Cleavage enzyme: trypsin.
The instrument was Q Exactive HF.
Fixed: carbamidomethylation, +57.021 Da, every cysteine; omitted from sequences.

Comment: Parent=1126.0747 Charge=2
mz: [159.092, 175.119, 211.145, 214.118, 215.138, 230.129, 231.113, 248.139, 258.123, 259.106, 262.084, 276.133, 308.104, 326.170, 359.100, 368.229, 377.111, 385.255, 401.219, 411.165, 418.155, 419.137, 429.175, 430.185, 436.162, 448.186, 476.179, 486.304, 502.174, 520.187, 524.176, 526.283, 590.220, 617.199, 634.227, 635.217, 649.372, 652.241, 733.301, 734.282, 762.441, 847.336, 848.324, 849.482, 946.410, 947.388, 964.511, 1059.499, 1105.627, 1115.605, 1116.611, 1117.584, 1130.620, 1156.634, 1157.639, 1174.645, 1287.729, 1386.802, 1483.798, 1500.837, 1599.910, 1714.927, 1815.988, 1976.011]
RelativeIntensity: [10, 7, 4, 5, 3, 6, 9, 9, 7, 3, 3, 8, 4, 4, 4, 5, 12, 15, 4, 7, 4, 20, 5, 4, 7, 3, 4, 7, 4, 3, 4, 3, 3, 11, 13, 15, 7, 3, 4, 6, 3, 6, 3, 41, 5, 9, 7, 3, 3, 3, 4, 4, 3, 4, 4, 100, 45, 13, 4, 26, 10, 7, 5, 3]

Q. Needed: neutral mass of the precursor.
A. 2250.135 Da [(m/z − 1.00728) × 2].

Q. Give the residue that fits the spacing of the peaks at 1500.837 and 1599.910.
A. Measured gap 99.073 versus residue mass 99.068: a match to valine (V).

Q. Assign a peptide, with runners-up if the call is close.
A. QFCTDVNVLPIDSIYTPIR
Confidence: very high
Lower-ranked matches: -

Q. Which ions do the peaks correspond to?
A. 175.119 = y1, 211.145 = int. LP, 214.118 = int. VN, 248.139 = a2, 258.123 = b2-18, 259.106 = b2-17, 262.084 = int. CT, 276.133 = b2, 308.104 = int. FC, 326.170 = int. PID, 359.100 = int. CTD-18, 368.229 = y3-17, 377.111 = int. CTD, 385.255 = y3, 418.155 = b3-18, 419.137 = b3-17, 436.162 = b3, 476.179 = int. CTDV, 486.304 = y4, 520.187 = b4-17, 524.176 = int. FCTD, 526.283 = int. PIDSI, 634.227 = b5-18, 635.217 = b5-17, 649.372 = y5, 652.241 = b5, 733.301 = b6-18, 734.282 = b6-17, 762.441 = y6, 847.336 = b7-18, 848.324 = b7-17, 849.482 = y7, 946.410 = b8-18, 947.388 = b8-17, 964.511 = y8, 1059.499 = b9-18, 1156.634 = y10-18, 1157.639 = y10-17, 1174.645 = y10, 1287.729 = y11, 1386.802 = y12, 1483.798 = y13-17, 1500.837 = y13, 1599.910 = y14, 1714.927 = y15, 1815.988 = y16, 1976.011 = y17

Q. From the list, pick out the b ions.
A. b2, b3 and b5.

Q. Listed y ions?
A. y1, y3, y4, y5, y6, y7, y8, y10, y11, y12, y13, y14, y15, y16 and y17.

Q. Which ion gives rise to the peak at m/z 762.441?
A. The signal at m/z 762.441 corresponds to y6, namely the last 6 residues (IYTPIR), charge 1+.

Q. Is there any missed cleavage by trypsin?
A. Zero missed sites.